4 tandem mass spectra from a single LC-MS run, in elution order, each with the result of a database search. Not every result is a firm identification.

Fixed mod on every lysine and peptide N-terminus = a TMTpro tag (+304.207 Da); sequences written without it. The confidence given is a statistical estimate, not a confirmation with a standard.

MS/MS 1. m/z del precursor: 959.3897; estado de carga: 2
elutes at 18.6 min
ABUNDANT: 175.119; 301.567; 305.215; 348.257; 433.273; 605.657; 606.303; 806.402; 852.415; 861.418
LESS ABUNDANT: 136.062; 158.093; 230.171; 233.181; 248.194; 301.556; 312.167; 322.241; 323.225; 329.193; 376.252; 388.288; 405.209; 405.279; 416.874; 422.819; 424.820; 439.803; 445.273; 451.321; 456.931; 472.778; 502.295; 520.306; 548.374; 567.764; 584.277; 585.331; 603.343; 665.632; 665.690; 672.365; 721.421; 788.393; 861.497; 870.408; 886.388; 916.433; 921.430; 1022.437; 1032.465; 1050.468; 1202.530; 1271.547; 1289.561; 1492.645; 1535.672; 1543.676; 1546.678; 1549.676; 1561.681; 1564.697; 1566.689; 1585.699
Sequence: QST(ph)S(ph)EDSLNSTER
Posterior probability: 75%
Also possible: QS(ph)TS(ph)EDSLNSTER (5%); something else (20%)
The peaks do not settle the modification site.
Explained peaks, assuming the first:
mz,ion
158.093,y1-17
175.119,y1
305.215,tag ion
405.209,y3
405.279,a1
433.273,b1
502.295,b2-18
520.306,b2
603.343,b3-98
788.393,y7-18
806.402,y7
921.430,y8
1032.465,y9-18
1050.468,y9

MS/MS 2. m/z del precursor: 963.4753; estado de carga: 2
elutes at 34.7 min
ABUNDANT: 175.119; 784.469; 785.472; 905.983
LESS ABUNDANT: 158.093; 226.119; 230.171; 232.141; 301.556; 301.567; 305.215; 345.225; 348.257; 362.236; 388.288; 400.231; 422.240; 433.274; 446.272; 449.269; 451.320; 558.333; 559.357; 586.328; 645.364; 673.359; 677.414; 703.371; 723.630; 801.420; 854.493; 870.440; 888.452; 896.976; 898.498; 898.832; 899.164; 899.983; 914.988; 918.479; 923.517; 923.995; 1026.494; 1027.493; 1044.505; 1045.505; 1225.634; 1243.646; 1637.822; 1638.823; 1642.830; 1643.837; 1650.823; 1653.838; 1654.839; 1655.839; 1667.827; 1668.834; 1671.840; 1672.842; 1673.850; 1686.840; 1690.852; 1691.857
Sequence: GSHSQSSS(ph)PGALTLGR
Posterior probability: 90%
Also possible: GSHSQSS(ph)SPGALTLGR (5%)
The peaks do not settle the modification site.
Formula: C70[13C]7H130N23[15N]2O30P
Explained peaks, assuming the first:
mz,ion
158.093,y1-17
175.119,y1
226.119,internal PGA
232.141,y2
305.215,tag ion
345.225,y3
362.236,b1
446.272,y4
449.269,b2
558.333,a3
559.357,y5
586.328,b3
645.364,a4
673.359,b4
784.469,y8
801.420,b5
870.440,b6-18
888.452,b6
1044.505,b8-98
1045.505,b8-98 M+1

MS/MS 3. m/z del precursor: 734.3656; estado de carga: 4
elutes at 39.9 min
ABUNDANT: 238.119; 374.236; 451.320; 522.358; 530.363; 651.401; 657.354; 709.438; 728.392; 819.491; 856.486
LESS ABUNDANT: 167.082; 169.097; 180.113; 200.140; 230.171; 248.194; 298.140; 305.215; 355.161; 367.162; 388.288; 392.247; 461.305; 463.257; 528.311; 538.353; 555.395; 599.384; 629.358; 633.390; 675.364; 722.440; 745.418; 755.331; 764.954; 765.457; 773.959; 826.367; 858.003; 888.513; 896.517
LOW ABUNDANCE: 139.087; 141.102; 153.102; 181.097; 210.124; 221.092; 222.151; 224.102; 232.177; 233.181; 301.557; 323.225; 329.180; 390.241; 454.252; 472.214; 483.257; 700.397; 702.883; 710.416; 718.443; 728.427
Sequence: no peptide assigned

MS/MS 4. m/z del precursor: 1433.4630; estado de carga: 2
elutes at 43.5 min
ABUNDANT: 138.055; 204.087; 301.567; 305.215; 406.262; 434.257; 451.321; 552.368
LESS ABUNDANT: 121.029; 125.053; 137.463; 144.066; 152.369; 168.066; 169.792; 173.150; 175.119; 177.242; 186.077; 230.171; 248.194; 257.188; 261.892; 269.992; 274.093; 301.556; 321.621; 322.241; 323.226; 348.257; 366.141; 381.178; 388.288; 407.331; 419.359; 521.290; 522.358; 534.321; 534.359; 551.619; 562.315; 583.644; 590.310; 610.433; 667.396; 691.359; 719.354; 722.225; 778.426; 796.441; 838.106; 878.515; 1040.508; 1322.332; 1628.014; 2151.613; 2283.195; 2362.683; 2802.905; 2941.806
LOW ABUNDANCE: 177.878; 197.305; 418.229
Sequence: no reliable match

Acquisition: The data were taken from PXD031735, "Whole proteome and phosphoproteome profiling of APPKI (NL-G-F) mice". This one is from Mus musculus. Brains lysed, digested, labeled with 16 TMT tags and pooled; basic pH RP fractionation, 95% phosphopeptide enrichment and 5% whole proteome; nano-LC 2.5 h (proteome) or 4 h (phospho) gradient on Q Exactive HF. Experimental condition: material: brain. Proteins were proteolysed with trypsin. Spectra from Q Exactive HF, fragmentation method HCD.